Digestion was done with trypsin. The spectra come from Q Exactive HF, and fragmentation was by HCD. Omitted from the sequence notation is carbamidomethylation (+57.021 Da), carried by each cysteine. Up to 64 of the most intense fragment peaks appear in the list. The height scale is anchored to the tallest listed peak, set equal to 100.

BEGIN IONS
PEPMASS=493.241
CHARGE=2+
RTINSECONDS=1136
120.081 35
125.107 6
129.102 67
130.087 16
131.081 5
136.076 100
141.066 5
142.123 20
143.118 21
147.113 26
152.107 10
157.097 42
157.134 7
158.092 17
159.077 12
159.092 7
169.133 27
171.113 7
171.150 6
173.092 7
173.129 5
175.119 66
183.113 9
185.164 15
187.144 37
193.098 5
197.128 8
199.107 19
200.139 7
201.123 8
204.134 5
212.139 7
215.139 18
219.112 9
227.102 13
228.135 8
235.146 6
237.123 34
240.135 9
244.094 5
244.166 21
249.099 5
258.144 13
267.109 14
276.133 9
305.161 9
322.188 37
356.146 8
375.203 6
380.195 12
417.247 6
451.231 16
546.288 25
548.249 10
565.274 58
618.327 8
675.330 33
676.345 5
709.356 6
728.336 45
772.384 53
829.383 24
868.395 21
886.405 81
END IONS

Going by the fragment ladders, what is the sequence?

The precursor sits at m/z 493.241 with charge 2+, so the neutral mass is 984.467 Da.

From the C-terminus, the y series, with water plus one proton (19.018) as its origin:
y1 175.119: +156.101 = R
y2 322.188: +147.069 = F
y3 451.231: +129.043 = E
y4 565.274: +114.043 = N
y5 728.336: +163.062 = Y
y6 829.383: +101.047 = T
y7 886.405: +57.022 = G
The whole peptide (MH+) lies 99.07 above the last y ion, matching V

b series read N-terminus first; origin at a proton (1.007):
b? 157.097: +156.090 = a gap that could be R, or G + V
b? 258.144: +101.047 = T

This spectrum was matched to VGTYNEFR, which has a computed mass of 984.466 Da.

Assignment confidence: 0.99
Assignments: imm F = 120.081, a(2) = 129.102, internal GT-28 = 131.081, imm Y = 136.076, internal GT-18 = 141.066, b(2) = 157.097, y(1)-17 = 158.092, internal GT = 159.077, y(1) = 175.119, b(3)-18 = 240.135, internal NE = 244.094, b(3) = 258.144, y(2)-17 = 305.161, y(2) = 322.188, y(3) = 451.231, y(4)-17 = 548.249, y(4) = 565.274, y(5) = 728.336, y(6) = 829.383, y(7)-18 = 868.395, y(7) = 886.405